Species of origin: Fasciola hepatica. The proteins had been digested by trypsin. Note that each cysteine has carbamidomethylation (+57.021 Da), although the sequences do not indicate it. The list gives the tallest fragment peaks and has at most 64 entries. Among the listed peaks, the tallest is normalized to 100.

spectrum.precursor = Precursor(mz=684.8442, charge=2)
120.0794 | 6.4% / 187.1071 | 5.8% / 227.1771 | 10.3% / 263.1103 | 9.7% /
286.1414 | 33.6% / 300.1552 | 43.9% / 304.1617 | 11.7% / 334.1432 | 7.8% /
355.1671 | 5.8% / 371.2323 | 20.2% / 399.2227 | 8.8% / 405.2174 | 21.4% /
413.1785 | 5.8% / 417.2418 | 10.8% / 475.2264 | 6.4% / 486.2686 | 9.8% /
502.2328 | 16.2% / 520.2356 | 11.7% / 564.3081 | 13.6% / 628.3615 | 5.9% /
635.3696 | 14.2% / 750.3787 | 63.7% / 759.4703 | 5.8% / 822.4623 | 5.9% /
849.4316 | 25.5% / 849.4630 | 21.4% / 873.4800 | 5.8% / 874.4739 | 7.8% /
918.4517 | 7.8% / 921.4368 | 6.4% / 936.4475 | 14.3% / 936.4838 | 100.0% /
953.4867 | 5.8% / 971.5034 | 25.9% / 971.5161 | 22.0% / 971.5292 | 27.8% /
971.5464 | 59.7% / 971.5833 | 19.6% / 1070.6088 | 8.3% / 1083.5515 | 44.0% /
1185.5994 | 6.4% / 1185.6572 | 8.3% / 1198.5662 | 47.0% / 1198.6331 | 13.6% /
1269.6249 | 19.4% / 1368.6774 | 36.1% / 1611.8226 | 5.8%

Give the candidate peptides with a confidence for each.
#1 VADFSVDAFIER [confident, 99%]

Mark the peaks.
120.0794	F immonium
187.1071	SV internal
286.1414	b3
304.1617	y2
417.2418	y3
502.2328	b5-H2O
520.2356	b5
564.3081	y4
750.3787	y6
849.4316	y7
918.4517	y8-H2O
936.4838	y8
1083.5515	y9
1198.5662	y10
1269.6249	y11
1368.6774	p
Probably co-isolated: LADVPDMGLVALR, charge 2, m/z 685.38; its peaks: b3 300.1552, b4 399.2227, y9 971.5292, y10 1070.6088